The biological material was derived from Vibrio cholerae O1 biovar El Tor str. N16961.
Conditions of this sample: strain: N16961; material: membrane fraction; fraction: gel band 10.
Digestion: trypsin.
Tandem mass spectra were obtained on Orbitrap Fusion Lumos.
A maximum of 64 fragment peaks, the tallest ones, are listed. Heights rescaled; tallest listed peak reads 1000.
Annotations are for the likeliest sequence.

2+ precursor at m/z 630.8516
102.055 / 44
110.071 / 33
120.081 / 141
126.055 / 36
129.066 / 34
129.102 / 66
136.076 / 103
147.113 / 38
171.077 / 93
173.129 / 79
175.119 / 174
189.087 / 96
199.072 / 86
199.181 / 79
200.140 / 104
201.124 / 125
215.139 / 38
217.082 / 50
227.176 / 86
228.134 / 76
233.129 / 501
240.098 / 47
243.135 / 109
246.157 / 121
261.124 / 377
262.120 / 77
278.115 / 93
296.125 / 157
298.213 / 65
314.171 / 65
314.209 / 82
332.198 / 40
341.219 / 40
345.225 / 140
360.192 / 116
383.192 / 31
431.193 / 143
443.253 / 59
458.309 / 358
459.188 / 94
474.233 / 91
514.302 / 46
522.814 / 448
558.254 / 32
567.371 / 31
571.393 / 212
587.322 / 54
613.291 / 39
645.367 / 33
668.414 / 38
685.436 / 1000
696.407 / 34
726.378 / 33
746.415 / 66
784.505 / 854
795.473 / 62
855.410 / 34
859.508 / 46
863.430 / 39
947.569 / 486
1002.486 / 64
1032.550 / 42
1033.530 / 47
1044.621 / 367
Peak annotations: 102.06 [a1] | 136.08 [Imm-Y] | 175.12 [y1] | 189.09 [a2] | 199.07 [b2-H2O] | 199.18 [IL-CO internal] | 200.14 [NI-CO internal] | 217.08 [b2] | 227.18 [IL internal] | 228.13 [NI internal] | 233.13 [PY-CO internal] | 246.16 [y2] | 261.12 [PY internal] | 296.13 [b3-H2O] | 341.22 [NIL internal] | 345.23 [y3] | 360.19 [PYV internal] | 458.31 [y4] | 459.19 [b4-H2O] | 474.23 [PYVN internal] | 514.30 [y9-NH3++] | 522.81 [y9++] | 558.25 [b5-H2O] | 571.39 [y5] | 587.32 [PYVNI internal] | 668.41 [y6-NH3] | 685.44 [y6] | 784.51 [y7] | 947.57 [y8] | 1044.62 [y9]
Proposed sequence: ESPYVNILVAR
Estimated confidence: 99%
Modified residues: none | Chemical formula: C57H93N15O17 | Calculated monoisotopic mass: 1259.6874 Da | Explained intensity: 76% | Cleavages seen: 9 of 10 | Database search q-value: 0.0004 | Protein match: Probable D-methionine-binding lipoprotein MetQ (metQ, Q9KTJ7) | Neutral mass: 1259.689 Da | Residues whose order the peaks leave open: E1-S2